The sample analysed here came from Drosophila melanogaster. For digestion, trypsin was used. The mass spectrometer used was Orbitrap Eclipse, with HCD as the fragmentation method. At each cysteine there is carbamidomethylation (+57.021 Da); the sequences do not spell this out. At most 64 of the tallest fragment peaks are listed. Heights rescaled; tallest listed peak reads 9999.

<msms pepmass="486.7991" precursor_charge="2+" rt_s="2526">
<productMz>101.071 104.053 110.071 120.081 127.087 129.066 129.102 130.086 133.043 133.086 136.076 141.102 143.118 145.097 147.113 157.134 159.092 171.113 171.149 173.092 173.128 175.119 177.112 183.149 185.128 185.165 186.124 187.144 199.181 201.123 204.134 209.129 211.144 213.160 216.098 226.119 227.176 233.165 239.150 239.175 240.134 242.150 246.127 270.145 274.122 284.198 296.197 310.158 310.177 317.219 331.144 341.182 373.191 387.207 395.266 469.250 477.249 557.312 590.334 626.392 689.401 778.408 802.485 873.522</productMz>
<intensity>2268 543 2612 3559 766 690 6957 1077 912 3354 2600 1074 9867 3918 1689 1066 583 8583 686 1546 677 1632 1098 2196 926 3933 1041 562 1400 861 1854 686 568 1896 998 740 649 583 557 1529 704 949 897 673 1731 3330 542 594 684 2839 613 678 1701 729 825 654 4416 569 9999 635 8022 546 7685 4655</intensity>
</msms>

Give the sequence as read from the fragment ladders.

The precursor at m/z 486.7991, charge 2+, has a neutral mass of 971.584 Da.

Reading from the C-terminal end, the y series starts at water plus a proton (19.018):
y1 147.113: +128.095 = K
y2 204.134: +57.021 = G
y3 317.219: +113.085 = L/I
y4 477.249: +160.030 = C(+57.02)
y5 590.334: +113.085 = L/I
y6 689.401: +99.067 = V
y7 802.485: +113.084 = L/I
y8 873.522: +71.037 = A
Remainder from the last y ion to MH+: 99.07 = V

b series, read from the N-terminus, beginning at a proton (1.007):
b2 171.113: +170.106 = a gap, perhaps A + V, or G + L/I
b3 284.198: +113.085 = L/I

The sequence assigned to this spectrum is VALVLCLGK, and its computed mass is 971.584 Da. The masses do not tell L from I, so that choice is not read from the ladders.

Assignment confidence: firm, 99%
Marked peaks:
m/z 129.10: y1-H2O+
m/z 130.09: y1-NH3+
m/z 133.04: immonium C(cam)
m/z 143.12: a2+
m/z 147.11: y1+
m/z 157.13: int(AL-CO)
m/z 171.11: b2+
m/z 185.13: int(AL)
m/z 185.17: int(LV-CO)
m/z 186.12: y2-H2O+
m/z 204.13: y2+
m/z 213.16: int(LV)
m/z 246.13: int(LC-CO)
m/z 274.12: int(LC)
m/z 284.20: b3+
m/z 317.22: y3+
m/z 331.14: int(CLG)
m/z 373.19: int(VLC)
m/z 387.21: int(LCL)
m/z 477.25: y4+
m/z 590.33: y5+
m/z 689.40: y6+
m/z 802.49: y7+
m/z 873.52: y8+